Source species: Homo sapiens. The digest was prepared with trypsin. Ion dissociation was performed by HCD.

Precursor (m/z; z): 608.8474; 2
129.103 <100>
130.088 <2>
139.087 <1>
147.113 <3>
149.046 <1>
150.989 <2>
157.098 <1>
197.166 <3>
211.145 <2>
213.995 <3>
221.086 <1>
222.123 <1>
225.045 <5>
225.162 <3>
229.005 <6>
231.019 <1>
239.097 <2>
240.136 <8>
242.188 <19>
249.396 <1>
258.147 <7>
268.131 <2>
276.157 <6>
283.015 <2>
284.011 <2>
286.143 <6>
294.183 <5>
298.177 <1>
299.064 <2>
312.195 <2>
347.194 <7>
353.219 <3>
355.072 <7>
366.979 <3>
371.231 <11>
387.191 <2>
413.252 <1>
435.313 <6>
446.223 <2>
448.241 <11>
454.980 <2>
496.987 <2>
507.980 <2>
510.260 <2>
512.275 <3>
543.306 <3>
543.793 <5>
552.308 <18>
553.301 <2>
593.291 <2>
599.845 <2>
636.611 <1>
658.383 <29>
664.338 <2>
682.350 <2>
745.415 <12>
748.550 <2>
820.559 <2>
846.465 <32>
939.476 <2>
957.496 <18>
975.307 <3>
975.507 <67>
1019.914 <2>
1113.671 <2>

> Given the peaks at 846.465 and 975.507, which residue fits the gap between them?
It works out to 129.042, which fits glutamate (E) (residue mass 129.043).

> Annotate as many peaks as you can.
129.103 y1-H2O, 975.507 y9, 846.465 y8, 658.383 y6, 242.188 b2, 552.308 y10^2+, 957.496 y9-H2O, 745.415 y7, 371.231 b3, 448.241 y4, 258.147 y2-H2O, 347.194 y3, 276.157 y2, 286.143 internal-TSP, 294.183 internal-PLT-H2O, 543.793 y10-NH3^2+, 353.219 b3-H2O, 147.113 y1, 512.275 internal-PLTAE, 225.162 b2-NH3, 543.306 y10-H2O^2+, 130.088 y1-NH3, 599.845 precursor-H2O^2+, 268.131 internal-TSP-H2O, 211.145 internal-PL, 312.195 internal-PLT, 298.177 internal-SPL

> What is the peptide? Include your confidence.
* LKETSPLTAEK (confident, 99%)